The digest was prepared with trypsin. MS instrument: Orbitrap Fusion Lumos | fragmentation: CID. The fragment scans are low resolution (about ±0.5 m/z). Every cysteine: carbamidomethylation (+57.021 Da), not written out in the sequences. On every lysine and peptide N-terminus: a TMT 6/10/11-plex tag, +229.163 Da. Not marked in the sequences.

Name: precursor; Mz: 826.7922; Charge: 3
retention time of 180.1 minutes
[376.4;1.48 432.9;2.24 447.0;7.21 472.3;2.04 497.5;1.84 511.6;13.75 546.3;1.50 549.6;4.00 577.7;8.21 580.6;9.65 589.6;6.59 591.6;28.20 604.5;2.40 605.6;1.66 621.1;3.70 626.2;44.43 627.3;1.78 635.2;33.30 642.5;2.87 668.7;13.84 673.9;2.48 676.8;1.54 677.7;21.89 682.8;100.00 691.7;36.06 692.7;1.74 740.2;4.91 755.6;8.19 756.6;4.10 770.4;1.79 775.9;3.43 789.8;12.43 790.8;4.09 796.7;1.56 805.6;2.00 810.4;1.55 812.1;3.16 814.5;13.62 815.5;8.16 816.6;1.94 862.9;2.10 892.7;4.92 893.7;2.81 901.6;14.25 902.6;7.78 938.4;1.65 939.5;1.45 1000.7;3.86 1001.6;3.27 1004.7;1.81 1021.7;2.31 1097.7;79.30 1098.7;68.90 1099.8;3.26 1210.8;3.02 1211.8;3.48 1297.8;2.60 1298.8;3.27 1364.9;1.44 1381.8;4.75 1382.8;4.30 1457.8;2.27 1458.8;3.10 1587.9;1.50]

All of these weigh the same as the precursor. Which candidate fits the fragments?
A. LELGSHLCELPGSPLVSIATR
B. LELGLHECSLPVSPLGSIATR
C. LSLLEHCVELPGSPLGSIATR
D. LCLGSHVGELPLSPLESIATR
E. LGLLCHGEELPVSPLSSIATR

LELGLHECSLPVSPLGSIATR, choice B.

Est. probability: 99%
Explained peaks: 447.0 b6++ | 472.3 b2 | 511.6 b7++ | 549.6 y11++ | 591.6 b8++ | 604.5 y6 | 635.2 b9++ | 642.5 b4 | 682.8 b10-H2O++ | 691.7 b10++ | 740.2 b11++ | 755.6 b5 | 756.6 b5 iso1 | 789.8 b12++ | 814.5 y8 | 815.5 y8 iso1 | 892.7 b6 | 893.7 b6 iso1 | 901.6 y9 | 902.6 y9 iso1 | 1000.7 y10 | 1021.7 b7 | 1097.7 y11 | 1098.7 y11 iso1 | 1210.8 y12 | 1297.8 y13 | 1381.8 b10 | 1382.8 b10 iso1 | 1457.8 y14